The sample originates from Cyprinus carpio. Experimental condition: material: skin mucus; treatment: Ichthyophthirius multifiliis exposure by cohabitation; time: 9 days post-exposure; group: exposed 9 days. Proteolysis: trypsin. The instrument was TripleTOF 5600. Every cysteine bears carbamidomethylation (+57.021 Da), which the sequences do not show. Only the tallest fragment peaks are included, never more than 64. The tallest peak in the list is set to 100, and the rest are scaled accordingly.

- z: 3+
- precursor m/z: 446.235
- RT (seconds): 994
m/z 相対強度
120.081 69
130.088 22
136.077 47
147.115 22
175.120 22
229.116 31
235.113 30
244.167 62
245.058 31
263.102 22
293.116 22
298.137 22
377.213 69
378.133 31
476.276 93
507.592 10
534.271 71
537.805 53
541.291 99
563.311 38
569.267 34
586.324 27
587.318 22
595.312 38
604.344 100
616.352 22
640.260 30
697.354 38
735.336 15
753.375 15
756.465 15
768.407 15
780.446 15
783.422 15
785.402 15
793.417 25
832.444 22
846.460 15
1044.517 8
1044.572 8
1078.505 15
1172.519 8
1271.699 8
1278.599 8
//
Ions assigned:
  120.081 Imm-F
  175.120 y1+
  263.102 b2+
  377.213 y3+
  378.133 b3+
  476.276 y4+
  537.805 y9++
  586.324 y5-H2O+
  587.318 y5-NH3+
  595.312 y10++
  604.344 y5+
  1044.517 b9-NH3+
Possible peptides:
1. FDDLNKQVTTR 99%
PTMs: none; Calculated mass: 1335.6783 Da; Backbone bonds with an ion: 7 of 10; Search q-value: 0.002; Source protein: Keratin, type I cytoskeletal 19-like (LOC109047303, A0A8C2CX00); Position in protein: 277-287; Species: Cyprinus carpio; Precursor neutral mass: 1335.683 Da; Stretches of unproven order: L4-K6